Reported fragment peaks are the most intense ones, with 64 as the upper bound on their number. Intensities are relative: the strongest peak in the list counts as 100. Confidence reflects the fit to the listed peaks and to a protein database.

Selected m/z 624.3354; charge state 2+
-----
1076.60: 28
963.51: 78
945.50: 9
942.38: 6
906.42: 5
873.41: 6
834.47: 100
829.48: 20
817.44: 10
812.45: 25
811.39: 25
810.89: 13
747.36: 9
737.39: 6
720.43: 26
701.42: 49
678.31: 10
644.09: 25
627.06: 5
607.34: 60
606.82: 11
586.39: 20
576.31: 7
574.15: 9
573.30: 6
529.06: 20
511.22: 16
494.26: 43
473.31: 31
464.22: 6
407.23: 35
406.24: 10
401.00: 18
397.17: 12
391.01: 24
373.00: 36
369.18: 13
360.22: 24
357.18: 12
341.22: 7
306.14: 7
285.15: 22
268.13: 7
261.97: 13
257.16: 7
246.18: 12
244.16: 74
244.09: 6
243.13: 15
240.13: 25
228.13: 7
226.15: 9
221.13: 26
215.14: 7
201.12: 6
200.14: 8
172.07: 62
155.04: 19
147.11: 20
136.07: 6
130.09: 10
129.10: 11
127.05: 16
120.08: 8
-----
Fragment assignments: y1-H2O (129.10), y1-NH3 (130.09), Y immonium (136.07), y1 (147.11), b2-NH3 (155.04), b2 (172.07), internal NL-CO (200.14), internal LS (201.12), internal LE-CO (215.14), y2-H2O (226.15), internal NL (228.13), internal LE (243.13), internal EN (244.09), y2 (244.16), a3 (257.16), b3-NH3 (268.13), b3 (285.15), internal NLL (341.22), internal NLE (357.18), b4-NH3 (397.17), y3 (407.23), y4 (494.26), b5-NH3 (511.22), y5 (607.34), y6 (720.43), b7-NH3 (737.39), y7-NH3 (817.44), y7 (834.47), y8-H2O (945.50), y8 (963.51), y9 (1076.60)
Best match: GNLENLLSYPK
How sure: firm
Modifications: none; Monoisotopic mass: 1246.6558 Da; Mass error: +0.4 ppm; Share of listed intensity explained: 58%; Bonds covered: 9 of 10

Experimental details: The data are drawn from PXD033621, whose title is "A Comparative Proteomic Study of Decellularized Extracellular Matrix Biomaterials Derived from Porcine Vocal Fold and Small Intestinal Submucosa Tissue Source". The sample originates from Sus scrofa. Vocal fold dECM made by NaCl lysis, nuclease and isopropanol washes, then cryomilling. Lysates run as a single stacking gel band, reduced with DTT, alkylated with iodoacetic acid, trypsin digested. Nano-LC C18 3 h gradient, Orbitrap Fusion, HCD top speed. Experimental condition: material: small intestinal submucosa; treatment: decellularized (commercial). Digestion was done with trypsin. Tandem mass spectra were obtained on Orbitrap Fusion.